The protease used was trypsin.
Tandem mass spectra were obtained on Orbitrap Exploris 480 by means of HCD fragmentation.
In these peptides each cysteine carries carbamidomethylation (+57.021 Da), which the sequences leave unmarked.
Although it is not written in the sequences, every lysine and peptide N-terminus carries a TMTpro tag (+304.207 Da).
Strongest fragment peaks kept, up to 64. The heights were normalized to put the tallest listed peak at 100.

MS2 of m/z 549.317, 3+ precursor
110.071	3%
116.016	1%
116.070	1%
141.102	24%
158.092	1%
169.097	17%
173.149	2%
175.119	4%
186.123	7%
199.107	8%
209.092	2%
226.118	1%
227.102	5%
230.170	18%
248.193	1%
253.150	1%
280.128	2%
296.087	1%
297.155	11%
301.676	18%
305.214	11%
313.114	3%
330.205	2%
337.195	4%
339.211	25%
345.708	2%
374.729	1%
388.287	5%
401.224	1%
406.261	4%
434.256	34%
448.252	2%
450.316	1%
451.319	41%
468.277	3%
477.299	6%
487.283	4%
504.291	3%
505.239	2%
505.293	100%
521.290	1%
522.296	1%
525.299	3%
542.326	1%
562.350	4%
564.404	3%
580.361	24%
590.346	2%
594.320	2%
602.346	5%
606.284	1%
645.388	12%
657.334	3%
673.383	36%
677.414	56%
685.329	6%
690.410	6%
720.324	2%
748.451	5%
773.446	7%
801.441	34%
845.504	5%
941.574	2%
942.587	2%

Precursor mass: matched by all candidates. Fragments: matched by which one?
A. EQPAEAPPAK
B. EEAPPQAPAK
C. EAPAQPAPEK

EAPAQPAPEK, listed as C.

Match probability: 99%
Annotation: 451.319: y1, 580.361: y2, 677.414: y3, 339.211: y3 2+, 748.451: y4, 374.729: y4 2+, 845.504: y5, 487.283: y6 2+, 434.256: b1, 505.293: b2, 602.346: b3, 673.383: b4, 801.441: b5, 562.350: y2-H2O, 330.205: y3-H2O 2+, 406.261: a1, 477.299: a2, 645.388: a4, 773.446: a5, 141.102: int AP-CO, 169.097: int AP, 199.107: int PE-CO, 209.092: int PE-H2O, 226.118: int QP, 227.102: int PE, 297.155: int PAQ, 305.214: cleaved tag